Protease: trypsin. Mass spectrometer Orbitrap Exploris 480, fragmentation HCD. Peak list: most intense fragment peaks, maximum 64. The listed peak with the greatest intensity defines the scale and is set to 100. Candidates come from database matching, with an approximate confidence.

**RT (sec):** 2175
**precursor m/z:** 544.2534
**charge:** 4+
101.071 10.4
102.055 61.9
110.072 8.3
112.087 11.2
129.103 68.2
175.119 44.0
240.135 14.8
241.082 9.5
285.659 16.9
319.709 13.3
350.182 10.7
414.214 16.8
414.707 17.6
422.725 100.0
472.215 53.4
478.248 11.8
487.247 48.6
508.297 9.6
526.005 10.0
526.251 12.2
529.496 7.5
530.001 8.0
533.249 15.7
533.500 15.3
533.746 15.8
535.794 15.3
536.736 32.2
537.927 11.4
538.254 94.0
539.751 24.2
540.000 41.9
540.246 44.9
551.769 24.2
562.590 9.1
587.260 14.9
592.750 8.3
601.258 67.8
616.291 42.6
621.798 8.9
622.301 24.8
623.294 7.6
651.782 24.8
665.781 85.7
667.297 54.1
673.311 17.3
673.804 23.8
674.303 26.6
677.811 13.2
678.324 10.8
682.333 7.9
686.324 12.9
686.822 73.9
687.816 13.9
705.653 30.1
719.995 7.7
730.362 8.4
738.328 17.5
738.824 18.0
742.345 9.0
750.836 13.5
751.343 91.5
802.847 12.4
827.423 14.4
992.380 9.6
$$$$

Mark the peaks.
y1 +R = 175.119, y6^2 = 422.725, y7^2 +E = 487.247, y8^2 +E = 551.769, y9^2 +E = 616.291, y10^2 +D = 673.804, y11^2 +E = 738.328, y12^2 +E = 802.847, b4^2 = 285.659, b5^2 +E = 350.182, b6^2 +E = 414.707, b7^2 +D = 472.215, b8^2 +E = 536.736, b9^2 +E = 601.258, b10^2 +E = 665.781, b15^3 = 667.297, y5-NH3 = 730.362, y6-NH3 = 827.423, y6-NH3^2 = 414.214, b5-NH3 = 682.333, b9-NH3^2 = 592.750, parent-H2O^4 = 539.751, parent-NH3^4 = 540.000, Imm-Q = 101.071, Imm-E = 102.055, Imm-R-NH3 = 112.087, parent-NH3^4 13C = 540.246, y10^2 13C = 674.303, y11^2 13C = 738.824

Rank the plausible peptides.
1) RRQEEEDEEEPTRWER (0.99)